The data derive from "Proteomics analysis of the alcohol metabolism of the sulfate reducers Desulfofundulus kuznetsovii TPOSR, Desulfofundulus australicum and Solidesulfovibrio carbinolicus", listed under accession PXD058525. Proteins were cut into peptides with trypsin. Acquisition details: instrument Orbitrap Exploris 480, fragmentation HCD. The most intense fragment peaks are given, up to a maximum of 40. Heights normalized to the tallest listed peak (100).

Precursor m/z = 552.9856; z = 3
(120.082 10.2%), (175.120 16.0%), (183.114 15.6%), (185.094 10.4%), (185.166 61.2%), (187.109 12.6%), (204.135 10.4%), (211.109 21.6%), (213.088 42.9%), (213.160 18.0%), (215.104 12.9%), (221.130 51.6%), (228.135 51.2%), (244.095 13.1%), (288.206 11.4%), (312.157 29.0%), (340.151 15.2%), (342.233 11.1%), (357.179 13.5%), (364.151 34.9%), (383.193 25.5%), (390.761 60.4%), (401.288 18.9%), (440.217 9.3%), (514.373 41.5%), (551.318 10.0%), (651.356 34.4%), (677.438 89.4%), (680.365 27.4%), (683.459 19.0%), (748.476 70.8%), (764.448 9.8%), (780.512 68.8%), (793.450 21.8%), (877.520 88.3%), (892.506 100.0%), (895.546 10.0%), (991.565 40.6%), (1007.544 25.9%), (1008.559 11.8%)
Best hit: TFDVVSLDPPALVKR (90%)
Modifications: none | Elemental formula: C76H125N19O22 | Precursor mass error: +6.2 ppm | Bond coverage: 5 of 14 | Order not shown by the fragments: T1-D3, V4-L7, P10-K14
Fragment ions: F immonium 120.082 | y1 175.120 | a2 221.130 | y6++ 342.233 | b3 364.151 | y7++ 390.761 | y6 683.459 | y7 780.512 | y8 895.546
Apparently also in the isolation window: LNEAYLLLR/2 at m/z 552.83, with b2 228.135 | y2 288.206 | b3 357.179 | y3 401.288 | y4 514.373 | y5 677.438 | y6 748.476 | y7 877.520 | y8 991.565